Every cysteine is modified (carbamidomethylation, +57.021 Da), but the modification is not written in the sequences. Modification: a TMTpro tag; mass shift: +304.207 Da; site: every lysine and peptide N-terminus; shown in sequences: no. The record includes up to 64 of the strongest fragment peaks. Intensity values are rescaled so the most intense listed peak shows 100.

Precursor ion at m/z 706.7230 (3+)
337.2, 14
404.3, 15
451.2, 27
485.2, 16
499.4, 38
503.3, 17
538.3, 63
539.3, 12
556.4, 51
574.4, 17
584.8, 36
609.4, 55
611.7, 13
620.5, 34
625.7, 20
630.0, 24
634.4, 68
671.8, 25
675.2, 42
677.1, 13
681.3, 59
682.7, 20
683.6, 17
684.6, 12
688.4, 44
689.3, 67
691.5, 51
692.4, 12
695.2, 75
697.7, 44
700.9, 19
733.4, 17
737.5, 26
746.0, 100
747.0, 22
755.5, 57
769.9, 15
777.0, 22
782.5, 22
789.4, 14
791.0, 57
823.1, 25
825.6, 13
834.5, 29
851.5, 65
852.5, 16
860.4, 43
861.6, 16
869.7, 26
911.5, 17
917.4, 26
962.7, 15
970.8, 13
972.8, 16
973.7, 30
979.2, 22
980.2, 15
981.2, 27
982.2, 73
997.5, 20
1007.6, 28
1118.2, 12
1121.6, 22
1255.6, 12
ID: ELQNAHNGVNQASK
Probability correct: 0.99
Close rivals: none
Modified residues: only the fixed ones; Chemical formula: C77[13C]14H150N24[15N]4O29; Monoisotopic mass: 2117.1475 Da; Cleavages seen: 10 of 13; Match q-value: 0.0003; Species: Homo sapiens; Measured neutral mass: 2117.147 Da; Residues the ladder does not order: E1-N4
Peak identities: 451.2 y_1, 538.3 y_2, 609.4 y_3, 737.5 y_4, 851.5 y_5, 1007.6 y_7, 1121.6 y_8, 630.0 y_9++, 789.4 b_4, 860.4 b_5, 997.5 b_6, 499.4 b_6++, 556.4 b_7++, 584.8 b_8++, 634.4 b_9++, 691.5 b_10++, 755.5 b_11++, 791.0 b_12++, 825.6 b_13-H2O++, 700.9 p-H2O+++, 539.3 y_2 iso1, 852.5 y_5 iso1, 861.6 b_5 iso1

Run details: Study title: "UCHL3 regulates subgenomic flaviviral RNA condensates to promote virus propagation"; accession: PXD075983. Species sampled: Homo sapiens. The sample: strain: HEK293; material: streptavidin pulldown of cell lysate; extract: biotinylated proteins (BASU proximity labelling, streptavidin enrichment); mixed conditions: ZIKV sfRNA-BoxB or control RNA motif, Zika virus or mock infection. Protease for the digest: trypsin. Precursors were fragmented using CID; instrument: Q Exactive HF. Fragments were measured at unit resolution, so match them within 0.5 m/z.